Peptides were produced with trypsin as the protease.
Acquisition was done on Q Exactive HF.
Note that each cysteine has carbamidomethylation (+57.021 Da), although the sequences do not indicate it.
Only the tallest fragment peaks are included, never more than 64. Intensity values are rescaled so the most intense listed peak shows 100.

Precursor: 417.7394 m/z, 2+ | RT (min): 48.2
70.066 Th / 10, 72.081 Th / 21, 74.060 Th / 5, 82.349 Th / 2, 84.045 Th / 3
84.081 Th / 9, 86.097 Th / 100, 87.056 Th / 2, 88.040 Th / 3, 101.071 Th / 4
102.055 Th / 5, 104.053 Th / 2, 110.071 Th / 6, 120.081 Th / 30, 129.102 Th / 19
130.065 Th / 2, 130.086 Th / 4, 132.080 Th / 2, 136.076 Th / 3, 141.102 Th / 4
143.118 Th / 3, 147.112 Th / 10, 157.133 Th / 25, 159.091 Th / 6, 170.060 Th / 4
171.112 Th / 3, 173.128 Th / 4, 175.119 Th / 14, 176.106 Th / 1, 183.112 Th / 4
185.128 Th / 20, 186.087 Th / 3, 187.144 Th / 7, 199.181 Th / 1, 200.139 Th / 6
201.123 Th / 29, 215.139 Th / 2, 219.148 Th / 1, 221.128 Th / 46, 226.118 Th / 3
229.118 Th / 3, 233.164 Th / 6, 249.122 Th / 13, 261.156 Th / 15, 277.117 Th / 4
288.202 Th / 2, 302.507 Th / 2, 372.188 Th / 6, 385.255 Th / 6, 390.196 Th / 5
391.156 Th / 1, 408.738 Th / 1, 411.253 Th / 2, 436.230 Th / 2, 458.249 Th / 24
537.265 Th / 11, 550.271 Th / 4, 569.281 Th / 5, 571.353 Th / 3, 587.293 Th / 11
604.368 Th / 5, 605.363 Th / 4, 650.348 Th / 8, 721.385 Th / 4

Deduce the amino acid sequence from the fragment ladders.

The precursor at m/z 417.7394, charge 2+, has a neutral mass of 833.464 Da.

y series, read from the C-terminus, beginning at water plus a proton (19.018):
y1 147.112: +128.094 = K
y2 261.156: +114.044 = N
y3 390.196: +129.040 = E
y4 537.265: +147.069 = F
y5 650.348: +113.083 = L/I
y6 721.385: +71.037 = A
Interval from the last y ion to the full peptide (MH+): 113.09 = L/I

Match = LALFENK, mass (calc.) = 833.465 Da. Telling L from I takes more than these masses.

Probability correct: 0.98
Ions assigned:
- E-H2O immonium, 84.045
- K-NH3 immonium, 84.081
- L/I immonium, 86.097
- N immonium, 87.056
- E immonium, 102.055
- F immonium, 120.081
- y1-H2O, 129.102
- y1-NH3, 130.086
- y1, 147.112
- a2, 157.133
- b2, 185.128
- int FE-CO, 249.122
- y2, 261.156
- int FE, 277.117
- y3-H2O, 372.188
- y3, 390.196
- y4, 537.265
- y5, 650.348
- y6, 721.385